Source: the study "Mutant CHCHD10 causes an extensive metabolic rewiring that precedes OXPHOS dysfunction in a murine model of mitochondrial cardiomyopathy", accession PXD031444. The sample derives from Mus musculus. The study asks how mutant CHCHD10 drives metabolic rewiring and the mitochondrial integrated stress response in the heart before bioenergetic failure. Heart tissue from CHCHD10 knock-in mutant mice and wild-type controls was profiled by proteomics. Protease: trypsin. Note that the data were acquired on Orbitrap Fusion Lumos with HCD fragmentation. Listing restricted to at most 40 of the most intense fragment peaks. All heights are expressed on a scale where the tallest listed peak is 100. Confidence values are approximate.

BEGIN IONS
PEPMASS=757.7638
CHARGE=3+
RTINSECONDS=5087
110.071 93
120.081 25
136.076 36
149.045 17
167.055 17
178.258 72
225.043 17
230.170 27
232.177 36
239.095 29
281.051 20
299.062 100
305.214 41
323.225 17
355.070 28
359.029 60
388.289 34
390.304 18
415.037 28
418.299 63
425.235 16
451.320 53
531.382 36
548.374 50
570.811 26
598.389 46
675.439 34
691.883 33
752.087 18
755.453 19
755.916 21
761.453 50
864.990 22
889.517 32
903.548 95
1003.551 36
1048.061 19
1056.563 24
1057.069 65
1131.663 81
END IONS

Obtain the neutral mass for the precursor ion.
M = (m/z − 1.00728) × 3 = 2270.270 Da.

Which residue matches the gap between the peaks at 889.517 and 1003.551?
The interval measures 114.034 and matches asparagine (N), residue mass 114.043.

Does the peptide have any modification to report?
Yes. Reportable: a TMTpro tag on the N-terminus and a TMTpro tag on K13.

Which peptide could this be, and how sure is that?
- (tmtpro)-LLGSLDIDHNQYK(tmtpro)F: confident

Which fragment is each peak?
{"598.389": "y2", "761.453": "y3", "889.517": "y4", "1003.551": "y5", "570.811": "y6^2", "418.299": "b1", "531.382": "b2", "675.439": "b4", "903.548": "b6", "1131.663": "b8", "691.883": "b10^2", "755.916": "b11^2", "390.304": "a1", "752.087": "p-NH3^3", "110.071": "immonium H", "120.081": "immonium F", "136.076": "immonium Y", "305.214": "whole tag"}

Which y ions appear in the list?
y2, y3, y4, y5 and y6.

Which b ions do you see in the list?
b1, b2, b4, b6, b8, b10 and b11.

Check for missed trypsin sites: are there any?
1 (after K13).